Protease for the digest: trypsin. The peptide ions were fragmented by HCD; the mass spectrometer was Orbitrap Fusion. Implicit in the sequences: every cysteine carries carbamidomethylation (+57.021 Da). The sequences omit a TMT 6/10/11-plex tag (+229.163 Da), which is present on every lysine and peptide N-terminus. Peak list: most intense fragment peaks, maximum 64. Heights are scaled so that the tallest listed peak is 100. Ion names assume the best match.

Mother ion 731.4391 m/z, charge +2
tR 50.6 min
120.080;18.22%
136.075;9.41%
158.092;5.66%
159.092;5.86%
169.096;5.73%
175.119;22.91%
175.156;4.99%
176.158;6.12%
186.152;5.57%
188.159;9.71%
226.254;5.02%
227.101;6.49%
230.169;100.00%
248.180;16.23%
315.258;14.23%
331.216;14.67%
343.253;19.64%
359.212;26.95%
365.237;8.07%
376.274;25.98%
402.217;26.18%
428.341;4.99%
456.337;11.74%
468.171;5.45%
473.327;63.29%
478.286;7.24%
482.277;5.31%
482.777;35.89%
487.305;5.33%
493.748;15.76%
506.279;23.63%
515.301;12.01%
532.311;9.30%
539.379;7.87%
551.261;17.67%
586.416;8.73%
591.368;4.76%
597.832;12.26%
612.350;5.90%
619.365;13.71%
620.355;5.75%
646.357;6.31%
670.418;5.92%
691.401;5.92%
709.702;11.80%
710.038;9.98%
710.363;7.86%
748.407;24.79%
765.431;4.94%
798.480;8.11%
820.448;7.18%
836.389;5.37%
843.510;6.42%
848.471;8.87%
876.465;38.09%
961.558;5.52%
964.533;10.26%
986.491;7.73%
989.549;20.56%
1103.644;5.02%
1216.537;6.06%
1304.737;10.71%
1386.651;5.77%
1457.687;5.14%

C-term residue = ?
Lysine, i.e. K.

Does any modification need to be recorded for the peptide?
No.

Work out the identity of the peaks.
{"F immonium": 120.080, "whole tag": 230.169, "a1": 331.216, "b1": 359.212, "y1": 376.274, "y2": 473.327, "a2": 478.286, "b2": 506.279, "y3": 586.416, "a3": 591.368, "b3": 619.365, "b4": 748.407, "y5": 843.510, "a5": 848.471, "b5": 876.465, "a6": 961.558, "b6": 989.549}

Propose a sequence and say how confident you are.
EFLEQLPK
Confidence in the match: 0.99

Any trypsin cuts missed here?
It has none.

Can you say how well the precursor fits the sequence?
The calculated m/z comes out at 731.4395, for an error of -0.6 ppm.

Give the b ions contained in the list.
b1, b2, b3, b4, b5 and b6.

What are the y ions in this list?
y1, y2, y3 and y5.